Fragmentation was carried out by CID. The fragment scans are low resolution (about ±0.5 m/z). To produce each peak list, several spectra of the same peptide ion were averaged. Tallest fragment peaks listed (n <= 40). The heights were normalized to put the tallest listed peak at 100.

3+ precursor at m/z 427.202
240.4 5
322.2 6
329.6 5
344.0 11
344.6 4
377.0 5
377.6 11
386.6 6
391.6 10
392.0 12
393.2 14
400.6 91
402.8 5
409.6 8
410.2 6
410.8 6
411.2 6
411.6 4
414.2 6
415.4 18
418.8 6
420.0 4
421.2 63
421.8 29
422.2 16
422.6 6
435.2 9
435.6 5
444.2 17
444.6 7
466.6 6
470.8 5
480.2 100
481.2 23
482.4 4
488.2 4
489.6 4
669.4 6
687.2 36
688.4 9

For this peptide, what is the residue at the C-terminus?
R (arginine).

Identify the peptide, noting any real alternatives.
EEAENNLSAFR
Reliability: confident

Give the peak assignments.
480.2 y4; 400.6 b7++; 421.2 prec-H2O+++; 687.2 b6; 481.2 y4 M+1; 444.2 b8++; 393.2 y3; 344.0 b6++; 391.6 b7-H2O++; 435.2 b8-H2O++; 322.2 y2; 411.2 y7++